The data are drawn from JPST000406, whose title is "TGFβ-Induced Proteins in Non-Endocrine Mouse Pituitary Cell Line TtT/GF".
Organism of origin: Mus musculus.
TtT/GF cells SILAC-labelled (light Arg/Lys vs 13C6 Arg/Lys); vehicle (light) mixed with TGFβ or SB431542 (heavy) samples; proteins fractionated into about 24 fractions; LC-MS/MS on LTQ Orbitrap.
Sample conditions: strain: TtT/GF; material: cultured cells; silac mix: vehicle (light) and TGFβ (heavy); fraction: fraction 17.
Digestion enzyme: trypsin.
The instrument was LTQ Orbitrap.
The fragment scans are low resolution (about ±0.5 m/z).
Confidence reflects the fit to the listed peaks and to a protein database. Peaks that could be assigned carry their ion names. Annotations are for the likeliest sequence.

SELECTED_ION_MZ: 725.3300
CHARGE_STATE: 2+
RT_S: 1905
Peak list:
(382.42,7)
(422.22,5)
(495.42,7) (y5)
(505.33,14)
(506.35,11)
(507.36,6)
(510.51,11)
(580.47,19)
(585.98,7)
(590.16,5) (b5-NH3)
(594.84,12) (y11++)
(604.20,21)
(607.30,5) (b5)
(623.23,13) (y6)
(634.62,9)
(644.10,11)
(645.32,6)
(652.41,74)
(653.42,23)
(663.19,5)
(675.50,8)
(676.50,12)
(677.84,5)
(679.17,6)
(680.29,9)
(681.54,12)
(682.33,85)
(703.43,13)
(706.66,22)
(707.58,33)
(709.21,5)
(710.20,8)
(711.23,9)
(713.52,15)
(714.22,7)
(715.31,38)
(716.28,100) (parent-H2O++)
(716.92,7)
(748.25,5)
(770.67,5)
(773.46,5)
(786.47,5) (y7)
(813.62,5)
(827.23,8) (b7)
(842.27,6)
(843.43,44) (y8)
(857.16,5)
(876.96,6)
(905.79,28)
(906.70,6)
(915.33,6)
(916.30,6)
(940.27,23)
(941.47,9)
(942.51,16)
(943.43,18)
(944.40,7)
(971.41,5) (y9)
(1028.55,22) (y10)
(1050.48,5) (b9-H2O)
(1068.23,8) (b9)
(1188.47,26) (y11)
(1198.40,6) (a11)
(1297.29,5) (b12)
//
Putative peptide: C(cam)TC(cam)GQGYQLSAAK(+6)
Estimated confidence: 99%
Precursor error: -2.0 ppm
Share of listed intensity explained: 29%
Bond coverage: 9 of 12
Organism: Mus musculus
Measured neutral mass: 1448.645 Da